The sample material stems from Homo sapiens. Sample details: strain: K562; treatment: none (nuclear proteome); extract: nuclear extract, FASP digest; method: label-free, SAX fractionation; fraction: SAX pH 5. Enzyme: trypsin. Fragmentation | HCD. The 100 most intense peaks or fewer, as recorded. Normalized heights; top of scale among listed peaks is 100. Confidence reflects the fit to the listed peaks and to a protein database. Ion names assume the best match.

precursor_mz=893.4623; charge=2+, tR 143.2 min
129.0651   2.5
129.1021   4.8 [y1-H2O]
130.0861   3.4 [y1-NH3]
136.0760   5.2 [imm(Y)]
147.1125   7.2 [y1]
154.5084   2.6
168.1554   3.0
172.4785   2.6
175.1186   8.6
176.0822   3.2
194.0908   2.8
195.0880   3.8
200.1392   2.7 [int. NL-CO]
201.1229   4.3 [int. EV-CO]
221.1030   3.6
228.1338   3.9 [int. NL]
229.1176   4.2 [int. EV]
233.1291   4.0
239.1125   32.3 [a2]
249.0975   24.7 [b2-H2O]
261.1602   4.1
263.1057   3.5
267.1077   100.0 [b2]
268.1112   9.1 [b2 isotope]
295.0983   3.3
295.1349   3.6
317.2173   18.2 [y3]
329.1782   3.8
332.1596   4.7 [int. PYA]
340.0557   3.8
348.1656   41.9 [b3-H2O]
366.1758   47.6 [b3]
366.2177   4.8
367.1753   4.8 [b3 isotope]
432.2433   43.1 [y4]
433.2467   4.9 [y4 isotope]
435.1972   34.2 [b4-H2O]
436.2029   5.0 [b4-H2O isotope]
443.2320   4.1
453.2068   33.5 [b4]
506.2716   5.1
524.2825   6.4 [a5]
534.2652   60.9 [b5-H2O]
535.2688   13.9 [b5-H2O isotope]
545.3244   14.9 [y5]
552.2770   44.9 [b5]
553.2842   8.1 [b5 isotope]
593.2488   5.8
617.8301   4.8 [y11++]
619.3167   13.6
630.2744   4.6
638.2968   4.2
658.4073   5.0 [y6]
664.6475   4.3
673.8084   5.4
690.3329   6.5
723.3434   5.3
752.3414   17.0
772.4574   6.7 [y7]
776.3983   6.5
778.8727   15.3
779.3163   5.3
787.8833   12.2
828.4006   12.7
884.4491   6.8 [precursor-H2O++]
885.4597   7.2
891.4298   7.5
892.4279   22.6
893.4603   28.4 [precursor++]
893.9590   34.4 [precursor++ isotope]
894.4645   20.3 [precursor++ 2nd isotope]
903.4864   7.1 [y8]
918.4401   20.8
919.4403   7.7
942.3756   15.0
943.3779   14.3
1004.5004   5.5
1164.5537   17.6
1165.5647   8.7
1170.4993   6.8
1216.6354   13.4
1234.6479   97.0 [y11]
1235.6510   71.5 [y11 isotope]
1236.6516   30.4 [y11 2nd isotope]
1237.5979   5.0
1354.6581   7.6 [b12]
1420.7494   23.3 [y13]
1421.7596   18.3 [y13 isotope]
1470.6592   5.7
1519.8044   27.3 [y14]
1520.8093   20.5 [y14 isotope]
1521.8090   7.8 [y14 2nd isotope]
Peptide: HEVSVPYAMNLLN[Deamidated]GIK (0.99)
Mods: deamidation on N13
Chemical formula: C80H128N20O24S
Calculated mass: 1784.9131 Da
Precursor mass error: -1.7 ppm
Explained intensity: 74%
Bond coverage: 11 of 15
From protein: RNA-binding protein 7 (RBM7, Q9Y580)
Residues: 59-74
Precursor neutral mass: 1784.910 Da
Order taken from the database: H1-E2, P6-A8, G14-I15